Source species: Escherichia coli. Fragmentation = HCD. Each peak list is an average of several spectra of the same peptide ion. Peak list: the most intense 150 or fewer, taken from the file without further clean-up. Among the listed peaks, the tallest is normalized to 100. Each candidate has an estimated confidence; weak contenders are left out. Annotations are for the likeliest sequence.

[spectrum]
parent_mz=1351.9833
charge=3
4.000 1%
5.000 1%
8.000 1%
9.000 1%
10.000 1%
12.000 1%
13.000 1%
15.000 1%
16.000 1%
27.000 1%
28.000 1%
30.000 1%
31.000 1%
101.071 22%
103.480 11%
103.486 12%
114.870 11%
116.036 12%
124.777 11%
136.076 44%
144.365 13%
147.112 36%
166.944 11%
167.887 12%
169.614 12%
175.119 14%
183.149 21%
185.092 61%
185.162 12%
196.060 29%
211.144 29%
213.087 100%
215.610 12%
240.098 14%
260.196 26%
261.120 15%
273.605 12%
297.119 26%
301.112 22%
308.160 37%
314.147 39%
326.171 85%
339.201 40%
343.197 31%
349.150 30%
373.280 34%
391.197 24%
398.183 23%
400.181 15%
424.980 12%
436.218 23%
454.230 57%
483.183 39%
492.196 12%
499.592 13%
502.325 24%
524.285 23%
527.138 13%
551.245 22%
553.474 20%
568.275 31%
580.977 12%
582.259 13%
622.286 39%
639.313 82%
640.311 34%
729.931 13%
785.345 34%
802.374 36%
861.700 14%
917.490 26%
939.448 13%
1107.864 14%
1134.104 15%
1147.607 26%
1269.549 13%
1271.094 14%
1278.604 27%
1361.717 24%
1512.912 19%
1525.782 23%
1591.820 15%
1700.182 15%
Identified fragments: y1+ (147.112) | y2+ (260.196) | y3+ (373.280) | y4+ (502.325) | y8+ (917.490) | y12+ (1361.717) | y21++ (1278.604) | b2+ (213.087) | b3+ (326.171) | b4+ (454.230) | b5+ (568.275) | b6+ (639.313) | b7+ (802.374) | b3-H2O+ (308.160) | b4-H2O+ (436.218) | b5-NH3+ (551.245) | b6-NH3+ (622.286) | b7-NH3+ (785.345) | a2+ (185.092) | int(PL-CO) (183.149) | int(PL) (211.144) | int(PY) (261.120) | int(QNA) (314.147) | int(PLQ) (339.201) | int(NAY) (349.150) | int(YVQ) (391.197) | int(PYH) (398.183) | int(PLQNA) (524.285) | imm Q (101.071) | imm Y (136.076) | b6+ iso1 (640.311)
Peptide call: DPLQNAYVQANGQVIN(deam)QDPYHYYTITESAEQELIK, probability 0.45 or DPLQNAYVQAN(deam)GQVINQDPYHYYTITESAEQELIK, probability 0.45
Organism: Escherichia coli